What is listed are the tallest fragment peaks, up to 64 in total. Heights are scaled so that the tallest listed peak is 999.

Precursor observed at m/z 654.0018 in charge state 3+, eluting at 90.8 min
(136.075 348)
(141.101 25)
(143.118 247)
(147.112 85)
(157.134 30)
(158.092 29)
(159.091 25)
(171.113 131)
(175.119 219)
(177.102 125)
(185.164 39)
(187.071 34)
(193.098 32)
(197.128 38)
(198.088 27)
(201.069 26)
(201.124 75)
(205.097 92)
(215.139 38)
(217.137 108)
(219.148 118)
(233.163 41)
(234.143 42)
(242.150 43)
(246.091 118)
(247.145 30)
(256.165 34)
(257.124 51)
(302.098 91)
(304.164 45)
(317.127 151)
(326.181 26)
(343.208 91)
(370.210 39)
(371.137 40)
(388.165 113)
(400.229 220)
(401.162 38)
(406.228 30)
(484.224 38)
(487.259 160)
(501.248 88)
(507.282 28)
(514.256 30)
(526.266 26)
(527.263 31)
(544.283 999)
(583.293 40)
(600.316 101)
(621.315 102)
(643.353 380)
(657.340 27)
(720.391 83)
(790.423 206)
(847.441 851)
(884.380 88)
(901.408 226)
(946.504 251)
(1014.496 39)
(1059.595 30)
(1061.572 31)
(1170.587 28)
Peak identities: y6+ (544.28); y9+ (847.44); y7+ (643.35); y10+ (946.50); b9+ (901.41); y4+ (400.23); y1+ (175.12); y8+ (790.42); y5+ (487.26); b3+ (317.13); internal GF-CO (177.10); b2+ (246.09); internal FV-CO (219.15); b4+ (388.17); b6+ (600.32); internal GF (205.10); internal DGE (302.10); y3+ (343.21); b5+ (501.25); b9-NH3+ (884.38); internal NAA (257.12); internal VGF (304.16); b4-NH3+ (371.14); b6-NH3+ (583.29); internal NAAL (370.21); b10+ (1014.50); b5-NH3+ (484.22); internal GE (187.07); internal AAL (256.17); y6-NH3+ (527.26); internal FV (247.15); y11+ (1059.60); y1-NH3+ (158.09); b12+ (1170.59); y6-H2O+ (526.27); y3-NH3+ (326.18)
Best match: MNAALVDGEIVGFVGSGPAR (confidence 0.99)
Modifications: none
Molecular formula: C85H138N24O27S
Share of listed intensity explained: 75%
Backbone bonds with an ion: 15 of 19
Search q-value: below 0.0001
Neutral mass: 1958.984 Da
Order not shown by the fragments: M1-N2, D7-E9, P18-A19

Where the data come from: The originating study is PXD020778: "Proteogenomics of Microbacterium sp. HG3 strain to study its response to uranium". Taxon: Microbacterium sp. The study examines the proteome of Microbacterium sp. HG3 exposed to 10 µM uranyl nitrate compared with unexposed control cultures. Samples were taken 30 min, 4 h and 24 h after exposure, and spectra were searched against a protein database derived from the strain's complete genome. Experimental condition: strain: HG3. The enzyme used for digestion was trypsin. Mass spectrometer: Q Exactive HF.